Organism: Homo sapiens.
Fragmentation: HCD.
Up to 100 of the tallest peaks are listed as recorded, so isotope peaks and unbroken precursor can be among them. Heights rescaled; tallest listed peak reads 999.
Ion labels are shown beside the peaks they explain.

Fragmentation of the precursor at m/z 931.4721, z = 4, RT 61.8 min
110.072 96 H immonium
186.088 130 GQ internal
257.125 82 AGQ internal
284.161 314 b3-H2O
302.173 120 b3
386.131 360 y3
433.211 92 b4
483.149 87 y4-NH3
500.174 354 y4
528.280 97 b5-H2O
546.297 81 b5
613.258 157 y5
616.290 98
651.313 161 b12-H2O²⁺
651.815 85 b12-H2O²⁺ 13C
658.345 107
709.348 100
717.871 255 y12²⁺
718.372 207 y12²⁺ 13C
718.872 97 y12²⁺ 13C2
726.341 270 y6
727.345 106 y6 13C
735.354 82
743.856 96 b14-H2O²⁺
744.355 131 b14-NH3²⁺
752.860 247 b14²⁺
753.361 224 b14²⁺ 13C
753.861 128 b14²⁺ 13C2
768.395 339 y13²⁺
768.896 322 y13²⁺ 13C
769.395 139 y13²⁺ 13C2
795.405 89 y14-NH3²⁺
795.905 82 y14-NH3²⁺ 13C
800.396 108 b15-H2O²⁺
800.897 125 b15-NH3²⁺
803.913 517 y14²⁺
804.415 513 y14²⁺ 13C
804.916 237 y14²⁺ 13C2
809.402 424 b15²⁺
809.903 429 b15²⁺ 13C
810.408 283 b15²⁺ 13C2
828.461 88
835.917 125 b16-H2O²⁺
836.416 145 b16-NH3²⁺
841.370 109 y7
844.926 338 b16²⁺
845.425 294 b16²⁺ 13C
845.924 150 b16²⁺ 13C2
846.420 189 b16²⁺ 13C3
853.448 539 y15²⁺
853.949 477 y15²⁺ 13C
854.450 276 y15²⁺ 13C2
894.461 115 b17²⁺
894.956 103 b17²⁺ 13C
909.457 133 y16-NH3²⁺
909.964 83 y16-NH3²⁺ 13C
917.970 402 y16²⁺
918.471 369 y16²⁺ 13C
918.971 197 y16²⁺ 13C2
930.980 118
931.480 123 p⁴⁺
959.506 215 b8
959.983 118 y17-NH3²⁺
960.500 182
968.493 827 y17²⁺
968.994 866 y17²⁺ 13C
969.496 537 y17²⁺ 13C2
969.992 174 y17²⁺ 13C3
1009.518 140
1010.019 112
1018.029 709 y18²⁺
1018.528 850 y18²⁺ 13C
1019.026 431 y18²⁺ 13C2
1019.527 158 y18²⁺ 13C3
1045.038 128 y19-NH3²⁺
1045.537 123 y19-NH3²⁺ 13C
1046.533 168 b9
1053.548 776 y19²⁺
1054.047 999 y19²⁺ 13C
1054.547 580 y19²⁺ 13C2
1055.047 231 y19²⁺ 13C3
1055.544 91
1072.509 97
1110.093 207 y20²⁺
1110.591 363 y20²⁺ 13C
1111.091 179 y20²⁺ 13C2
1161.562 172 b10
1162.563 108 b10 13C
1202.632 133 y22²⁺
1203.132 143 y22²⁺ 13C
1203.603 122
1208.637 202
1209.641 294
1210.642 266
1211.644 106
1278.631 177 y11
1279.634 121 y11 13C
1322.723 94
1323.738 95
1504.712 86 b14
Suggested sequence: STIMLYHISDSAGQLAVTEVATRPLVQDLLNHDD (0.99)
Modified residues: none
Theoretical neutral mass: 3721.8621 Da
Mass error: -0.8 ppm
Bond coverage: 22 of 33
Taxon: Homo sapiens
Neutral mass: 3721.859 Da
Order not shown by the fragments: S1-I3, Y6-I8, S11-A12, G13-Q14, P24-Q27, H32-D34